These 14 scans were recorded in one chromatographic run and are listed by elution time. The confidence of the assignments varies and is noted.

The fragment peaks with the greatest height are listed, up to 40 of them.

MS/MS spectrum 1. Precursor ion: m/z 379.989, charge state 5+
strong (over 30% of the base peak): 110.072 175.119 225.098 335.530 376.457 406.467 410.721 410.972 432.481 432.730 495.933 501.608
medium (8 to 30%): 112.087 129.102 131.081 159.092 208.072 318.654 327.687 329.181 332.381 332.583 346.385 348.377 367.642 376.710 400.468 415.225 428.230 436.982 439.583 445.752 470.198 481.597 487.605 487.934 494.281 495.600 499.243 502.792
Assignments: 175.119 y1 +R | 327.687 y5^2 | 502.792 y8^2 +PPR | 335.530 y8^3 | 348.377 y13^5 | 445.752 y7-NH3^2 | 494.281 y8-NH3^2 | 131.081 a2 | 110.072 immonium H | 112.087 immonium R-NH3 | 159.092 immonium W
Call: ASHWSRS[+79.9663]PPRPPRER [20%]; AS[+79.9663]HWSRSPPRPPRER [20%]; ASHWS[+79.9663]RSPPRPPRER [20%]; something else [40%]
Observed mass: 1894.909 Da

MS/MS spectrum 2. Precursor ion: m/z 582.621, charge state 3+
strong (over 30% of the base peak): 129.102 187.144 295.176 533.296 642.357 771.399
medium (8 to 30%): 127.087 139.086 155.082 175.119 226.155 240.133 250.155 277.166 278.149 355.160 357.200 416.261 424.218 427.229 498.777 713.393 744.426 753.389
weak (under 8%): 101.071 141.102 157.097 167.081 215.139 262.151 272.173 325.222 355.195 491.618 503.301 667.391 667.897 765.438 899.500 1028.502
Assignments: 175.119 y1 +R | 272.173 y2 +P | 642.357 y5 +LQE | 899.500 y8 +GSL | 533.296 b4-H2O | 355.160 internal-QEP | 101.071 immonium Q
Call: RRTHS[+79.9663]EGSLLQEPR [50%]; RRT[+79.9663]HSEGSLLQEPR [30%]; RRTHSEGS[+79.9663]LLQEPR [10%]
Observed mass: 1744.841 Da

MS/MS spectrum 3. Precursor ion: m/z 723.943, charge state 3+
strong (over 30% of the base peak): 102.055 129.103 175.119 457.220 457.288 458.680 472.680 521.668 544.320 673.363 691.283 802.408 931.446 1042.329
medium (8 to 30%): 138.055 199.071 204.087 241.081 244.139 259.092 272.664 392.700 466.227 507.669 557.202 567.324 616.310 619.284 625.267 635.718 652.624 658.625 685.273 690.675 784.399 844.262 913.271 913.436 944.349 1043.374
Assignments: 175.119 y1 +R | 457.288 y4 +PGK | 544.320 y5 +S | 272.664 y5^2 | 673.363 y6 +E | 802.408 y7 +E | 931.446 y8 +E | 466.227 y8^2 | 244.139 b2 +SR | 844.262 b7 | 784.399 y7-H2O | 392.700 y7-H2O^2 | 913.436 y8-H2O | 457.220 y8-H2O^2 | 1042.329 b9-H3PO4 | 521.668 b9-H3PO4^2 | 635.718 b11-H3PO4^2 | 691.283 parent-H3PO4^3 | 241.081 internal-EE-H2O | 259.092 internal-EE | 102.055 immonium E
Call: SRS[+79.9663]TC[+57.0215]GDS[+79.9663]EVEEESPGKR [60%]; SRST[+79.9663]C[+57.0215]GDS[+79.9663]EVEEESPGKR [30%]; S[+79.9663]RSTC[+57.0215]GDS[+79.9663]EVEEESPGKR [5%]
Observed mass: 2168.807 Da

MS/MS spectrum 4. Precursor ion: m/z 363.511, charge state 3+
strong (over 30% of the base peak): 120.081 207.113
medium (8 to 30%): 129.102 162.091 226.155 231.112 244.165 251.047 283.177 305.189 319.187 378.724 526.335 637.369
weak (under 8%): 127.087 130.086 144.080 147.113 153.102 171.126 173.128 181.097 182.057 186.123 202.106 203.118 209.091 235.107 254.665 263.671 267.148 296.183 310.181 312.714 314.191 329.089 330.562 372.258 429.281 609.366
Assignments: 147.113 y1 +K | 244.165 y2 +P | 372.258 y3 +K | 429.281 y4 +G | 526.335 y5 +P | 263.671 y5^2 | 235.107 b2 +SF | 129.102 y1-H2O | 130.086 y1-NH3 | 226.155 y2-H2O | 609.366 y6-H3PO4 | 305.189 y6-H3PO4^2 | 378.724 y7-H3PO4^2 | 207.113 a2 | 186.123 internal-GK | 283.177 internal-PGK | 329.089 internal-FT[+79.9663] | 120.081 immonium F
Call: SFFT[+79.9663]PGKPK [99%]
PTMs: phosphorylation on T4
Molecular formula: C49H74N11O15P
Share of listed intensity explained: 72%
Observed mass: 1087.511 Da
Residues whose order the peaks leave open: S1-F2, F3-T4

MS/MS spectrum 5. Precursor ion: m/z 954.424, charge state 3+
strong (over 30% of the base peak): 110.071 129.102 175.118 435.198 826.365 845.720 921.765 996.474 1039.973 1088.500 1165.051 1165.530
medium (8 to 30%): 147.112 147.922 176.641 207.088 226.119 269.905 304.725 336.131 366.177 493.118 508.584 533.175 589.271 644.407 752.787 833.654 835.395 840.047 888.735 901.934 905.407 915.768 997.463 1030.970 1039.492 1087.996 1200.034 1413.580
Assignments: 175.118 y1 +R | 826.365 y7 | 996.474 y9 +GL | 1413.580 y12 +C[+57.0215]QE | 835.395 y14^2 +KQ | 1039.492 y18^2 | 1087.996 y19^2 +P | 1165.051 y21^2 +PG | 366.177 b3 +VEH | 533.175 b4 +S[+79.9663] | 1030.970 y18-NH3^2 | 435.198 b4-H3PO4 | 589.271 b6-H3PO4 | 921.765 parent-H3PO4^3 | 110.071 immonium H
Call: VEHS[+79.9663]PGPPPVDKQC[+57.0215]QEGLSENSAYR [90%]
PTMs: phosphorylation on S4 and carbamidomethylation on C14
Molecular formula: C117H182N35O45PS
Share of listed intensity explained: 51%
Observed mass: 2860.250 Da
Residues whose order the peaks leave open: V1-H3, P5-G6, P8-D11, K12-Q13, C14-E16, G17-L18, S19-Y24

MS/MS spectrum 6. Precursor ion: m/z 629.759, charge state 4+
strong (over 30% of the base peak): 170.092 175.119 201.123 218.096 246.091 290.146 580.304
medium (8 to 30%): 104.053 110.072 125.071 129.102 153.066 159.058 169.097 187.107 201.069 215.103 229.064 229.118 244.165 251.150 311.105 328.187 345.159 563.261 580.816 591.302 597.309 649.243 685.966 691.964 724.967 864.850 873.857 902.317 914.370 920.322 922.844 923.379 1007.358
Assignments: 175.119 y1 +R | 290.146 y2 +D | 649.243 y5 +DED | 922.844 y15^2 | 246.091 b2 +NM | 345.159 b3 +V | 920.322 y8-H3PO4 | 1007.358 y9-H3PO4 | 873.857 y15-H3PO4^2 | 229.064 b2-NH3 | 218.096 a2 | 187.107 internal-VD-CO | 201.123 internal-DL-CO | 215.103 internal-VD | 229.118 internal-DL | 251.150 internal-HL | 328.187 internal-VDL | 104.053 immonium M | 110.072 immonium H
Call: NMVDLVNTHHLHSSS[+79.9663]DDEDDR [50%]; NMVDLVNTHHLHSS[+79.9663]SDDEDDR [30%]; NMVDLVNTHHLHS[+79.9663]SSDDEDDR [10%]
Observed mass: 2515.007 Da

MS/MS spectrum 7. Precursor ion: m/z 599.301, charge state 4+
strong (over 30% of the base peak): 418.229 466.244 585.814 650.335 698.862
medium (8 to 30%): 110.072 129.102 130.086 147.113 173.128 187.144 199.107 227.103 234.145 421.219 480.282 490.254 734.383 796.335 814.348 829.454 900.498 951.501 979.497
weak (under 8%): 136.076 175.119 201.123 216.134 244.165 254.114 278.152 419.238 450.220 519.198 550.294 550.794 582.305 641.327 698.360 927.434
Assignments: 147.113 y1 +K | 234.145 y2 +S | 418.229 y4 +PS | 585.814 y12^2 | 650.335 y13^2 +E | 698.862 y14^2 +P | 466.244 y14^3 | 734.383 y15^2 +A | 201.123 b2 +SL | 519.198 b4 +T[+79.9663]H | 814.348 b7 +PPT | 927.434 b8 +I | 129.102 y1-H2O | 130.086 y1-NH3 | 216.134 y2-H2O | 641.327 y13-H2O^2 | 421.219 b4-H3PO4 | 796.335 b7-H2O | 829.454 b8-H3PO4 | 900.498 b9-H3PO4 | 173.128 a2 | 199.107 internal-PT | 227.103 internal-PE | 480.282 internal-PPTIA | 550.294 internal-PQGGLP | 110.072 immonium H
Call: SLT[+79.9663]HPPTIAPEGSRPQGGLPSSK [80%]; S[+79.9663]LTHPPTIAPEGSRPQGGLPSSK [5%]
Observed mass: 2393.175 Da

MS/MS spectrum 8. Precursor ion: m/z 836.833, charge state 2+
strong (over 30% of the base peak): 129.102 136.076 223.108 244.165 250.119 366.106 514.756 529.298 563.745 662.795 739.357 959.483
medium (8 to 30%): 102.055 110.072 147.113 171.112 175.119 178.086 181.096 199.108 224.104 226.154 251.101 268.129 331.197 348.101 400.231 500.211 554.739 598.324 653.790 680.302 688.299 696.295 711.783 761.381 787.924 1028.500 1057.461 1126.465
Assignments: 147.113 y1 +K | 244.165 y2 +P | 331.197 y3 +S | 529.298 y5 +PT | 696.295 y6 +S[+79.9663] | 1057.461 y9 +PTY | 711.783 y12^2 +PTS[+79.9663] | 251.101 b2 +YS | 129.102 y1-H2O | 226.154 y2-H2O | 598.324 y6-H3PO4 | 761.381 y7-H3PO4 | 959.483 y9-H3PO4 | 563.745 y10-H3PO4^2 | 662.795 y12-H3PO4^2 | 223.108 a2 | 171.112 internal-PT-CO | 181.096 internal-PT-H2O | 199.108 internal-PT | 366.106 internal-PTS[+79.9663] | 136.076 immonium Y
Call: YSPTS[+79.9663]PTYS[+79.9663]PTSPK [98%]
PTMs: phosphorylation on S5 and phosphorylation on S9
Molecular formula: C68H103N15O30P2
Share of listed intensity explained: 63%
Observed mass: 1671.651 Da
Residues whose order the peaks leave open: Y1-S2, P3-S5, P6-Y8, P10-T11

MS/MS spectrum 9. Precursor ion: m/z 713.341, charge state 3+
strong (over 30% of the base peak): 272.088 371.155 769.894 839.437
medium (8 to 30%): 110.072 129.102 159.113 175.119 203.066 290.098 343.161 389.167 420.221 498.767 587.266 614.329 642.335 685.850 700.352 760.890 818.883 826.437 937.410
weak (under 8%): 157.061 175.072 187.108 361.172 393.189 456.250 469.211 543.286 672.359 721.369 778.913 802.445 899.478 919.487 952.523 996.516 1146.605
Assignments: 175.119 y1 +R | 937.410 y8 | 469.211 y8^2 | 818.883 y15^2 | 203.066 b2 +SD | 290.098 b3 +S | 389.167 b4 +V | 543.286 y5-H3PO4 | 614.329 y6-H3PO4 | 839.437 y8-H3PO4 | 420.221 y8-H3PO4^2 | 952.523 y9-H3PO4 | 1146.605 y11-H3PO4 | 642.335 y12-H3PO4^2 | 685.850 y13-H3PO4^2 | 721.369 y14-H3PO4^2 | 769.894 y15-H3PO4^2 | 826.437 y16-H3PO4^2 | 919.487 y18-H3PO4^2 | 272.088 b3-H2O | 371.155 b4-H2O | 175.072 a2 | 361.172 a4 | 159.113 internal-SV-CO | 187.108 internal-SV | 393.189 internal-PASH | 587.266 internal-PASHGH | 110.072 immonium H
Call: SDSVLPASHGHLPQAGS[+79.9663]LER [99%]
PTMs: phosphorylation on S17
Molecular formula: C87H141N28O33P
Share of listed intensity explained: 80%
Observed mass: 2137.001 Da
Residues whose order the peaks leave open: S1-D2, P6-L12, P13-E19

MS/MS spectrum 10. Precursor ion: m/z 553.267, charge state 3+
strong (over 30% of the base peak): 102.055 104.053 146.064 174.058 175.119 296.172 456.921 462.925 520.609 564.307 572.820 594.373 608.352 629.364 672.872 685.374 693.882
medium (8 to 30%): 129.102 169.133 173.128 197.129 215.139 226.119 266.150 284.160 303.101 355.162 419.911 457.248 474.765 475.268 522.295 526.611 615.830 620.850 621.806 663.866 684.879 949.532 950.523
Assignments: 175.119 y1 +R | 296.172 y4^2 +PYR | 621.806 y9^2 | 174.058 b1 +[+42.0106]-M | 303.101 b2 +E | 522.295 y8-H3PO4^2 | 572.820 y9-H3PO4^2 | 629.364 y10-H3PO4^2 | 693.882 y11-H3PO4^2 | 146.064 a1 | 520.609 parent-H3PO4^3 | 197.129 internal-IT-H2O | 215.139 internal-IT | 102.055 immonium E | 104.053 immonium M
Call: [+42.0106]-MEITIRNS[+79.9663]PYRR [98%]
PTMs: acetylation on the N-terminus and phosphorylation on S8
Molecular formula: C67H113N22O23PS
Share of listed intensity explained: 57%
Observed mass: 1656.779 Da
Residues whose order the peaks leave open: T4-S8, P9-R11

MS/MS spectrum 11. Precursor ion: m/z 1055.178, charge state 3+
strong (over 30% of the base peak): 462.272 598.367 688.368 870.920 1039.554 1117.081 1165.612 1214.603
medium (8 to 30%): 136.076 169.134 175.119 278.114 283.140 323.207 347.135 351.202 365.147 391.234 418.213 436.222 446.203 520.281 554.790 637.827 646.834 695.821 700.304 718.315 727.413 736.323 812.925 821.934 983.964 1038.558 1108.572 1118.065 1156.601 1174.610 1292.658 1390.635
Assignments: 175.119 y1 +R | 598.367 y5 | 727.413 y6 +E | 1039.554 y9 +PSQ | 520.281 y9^2 | 1390.635 y12 +PSS[+79.9663] | 695.821 y12^2 | 870.920 y16^2 | 983.964 y18^2 +PE | 1214.603 y23^2 | 278.114 b3 +YGG | 365.147 b4 +S | 736.323 b8 | 1108.572 y10-H3PO4 | 554.790 y10-H3PO4^2 | 1292.658 y12-H3PO4 | 646.834 y12-H3PO4^2 | 821.934 y16-H3PO4^2 | 1117.081 y22-H3PO4^2 | 1165.612 y23-H3PO4^2 | 347.135 b4-H2O | 446.203 b5-H2O | 718.315 b8-H2O | 351.202 internal-PGPV | 391.234 internal-PPPV | 462.272 internal-PPPVA | 136.076 immonium Y
Call: YGGSVGSQPPPVAPEPGPVPSS[+79.9663]PSQEPPTKR [90%]
PTMs: phosphorylation on S22
Molecular formula: C136H212N37O48P
Share of listed intensity explained: 77%
Observed mass: 3162.512 Da
Residues whose order the peaks leave open: Y1-G3, V5-Q8, P9-A13, P14-E15, P16-V19, P20-S22, P23-Q25, P27-K30

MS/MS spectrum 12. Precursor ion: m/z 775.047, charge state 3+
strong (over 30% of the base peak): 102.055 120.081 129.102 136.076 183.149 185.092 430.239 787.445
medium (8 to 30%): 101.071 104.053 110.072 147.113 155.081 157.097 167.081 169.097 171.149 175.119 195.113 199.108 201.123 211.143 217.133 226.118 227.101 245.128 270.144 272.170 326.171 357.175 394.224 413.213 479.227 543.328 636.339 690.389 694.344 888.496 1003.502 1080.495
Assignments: 175.119 y1 +R | 430.239 y4 +PAS | 543.328 y5 +L | 272.170 y5^2 | 690.389 y6 +F | 787.445 y7 +P | 394.224 y7^2 | 888.496 y8 +T | 1003.502 y9 +D | 245.128 y2-NH3 | 413.213 y4-NH3 | 270.144 b3-H2O | 357.175 b4-H2O | 157.097 internal-PS-CO | 167.081 internal-PS-H2O | 169.097 internal-PA | 183.149 internal-PL-CO | 185.092 internal-PS | 195.113 internal-PP | 199.108 internal-TP | 201.123 internal-SL | 211.143 internal-PL | 326.171 internal-PLD | 120.081 immonium F
Call: SSLSSLS[+79.9663]PPSSPLDTPFLPASR [35%]; SSLSSLSPPSS[+79.9663]PLDTPFLPASR [25%]; SSLSSLSPPS[+79.9663]SPLDTPFLPASR [10%]; S[+79.9663]SLSSLSPPSSPLDTPFLPASR [5%]; something else [25%]
Observed mass: 2322.119 Da

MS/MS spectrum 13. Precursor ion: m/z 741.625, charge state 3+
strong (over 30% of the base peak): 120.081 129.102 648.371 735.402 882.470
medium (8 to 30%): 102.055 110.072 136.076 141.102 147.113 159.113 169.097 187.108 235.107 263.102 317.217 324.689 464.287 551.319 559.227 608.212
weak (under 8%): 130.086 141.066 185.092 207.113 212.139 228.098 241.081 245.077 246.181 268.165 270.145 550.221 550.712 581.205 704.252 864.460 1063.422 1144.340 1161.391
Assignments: 147.113 y1 +K | 317.217 y3 +GL | 159.113 y3^2 | 464.287 y4 +F | 551.319 y5 +S | 648.371 y6 +P | 324.689 y6^2 | 735.402 y7 +S | 882.470 y8 +F | 263.102 b2 +FD | 129.102 y1-H2O | 130.086 y1-NH3 | 864.460 y8-H2O | 704.252 b6-H3PO4 | 1144.340 b10-H3PO4 | 235.107 a2 | 169.097 internal-SV-H2O | 185.092 internal-SP | 187.108 internal-SV | 245.077 internal-ED | 102.055 immonium E | 120.081 immonium F
Call: FDS[+79.9663]NEEDS[+79.9663]ASVFSPSFGLK [50%]; FDS[+79.9663]NEEDSAS[+79.9663]VFSPSFGLK [30%]; FDSNEEDS[+79.9663]AS[+79.9663]VFSPSFGLK [20%]
Observed mass: 2221.853 Da

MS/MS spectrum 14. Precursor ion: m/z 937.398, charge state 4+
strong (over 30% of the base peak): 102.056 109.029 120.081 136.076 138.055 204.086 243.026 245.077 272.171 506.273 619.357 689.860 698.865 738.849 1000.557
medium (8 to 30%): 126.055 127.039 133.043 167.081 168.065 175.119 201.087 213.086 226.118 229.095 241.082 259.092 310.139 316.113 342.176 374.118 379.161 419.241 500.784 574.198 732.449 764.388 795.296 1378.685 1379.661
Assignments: 175.119 y1 +R | 272.171 y2 +P | 419.241 y3 +F | 506.273 y4 +S | 619.357 y5 +L | 732.449 y6 +L | 1000.557 y9 +PGN | 500.784 y9^2 | 738.849 y13^2 | 201.087 b2 +AE | 316.113 b3 +D | 574.198 b5 +EE | 689.860 y13-H3PO4^2 | 213.086 internal-PD | 229.095 internal-GGN | 241.082 internal-EE-H2O | 245.077 internal-ED | 259.092 internal-EE | 310.139 internal-PPD | 342.176 internal-GGNL | 374.118 internal-EDE | 102.056 immonium E | 120.081 immonium F | 133.043 immonium C(cam) | 136.076 immonium Y
Call: AEDEEC[+57.0215]ENDGVGGNLLC[+57.0215]SYGTPPDS[+79.9663]PGNLLSFPR [85%]; something else [15%]
PTMs: carbamidomethylation on C6, carbamidomethylation on C17 and phosphorylation on S25
Molecular formula: C153H233N42O62PS2
Share of listed intensity explained: 65%
Observed mass: 3745.563 Da
Residues whose order the peaks leave open: A1-E2, C6-T21, P22-S25, P26-N28

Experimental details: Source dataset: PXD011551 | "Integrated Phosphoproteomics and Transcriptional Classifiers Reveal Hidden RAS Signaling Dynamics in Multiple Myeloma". The sample is from Homo sapiens. Conditions of this sample: health: multiple myeloma; strain: AMO-1; extract: phosphopeptide enrichment (Fe3+-IMAC). The protease used was trypsin. Acquisition details: instrument Q Exactive Plus, fragmentation HCD.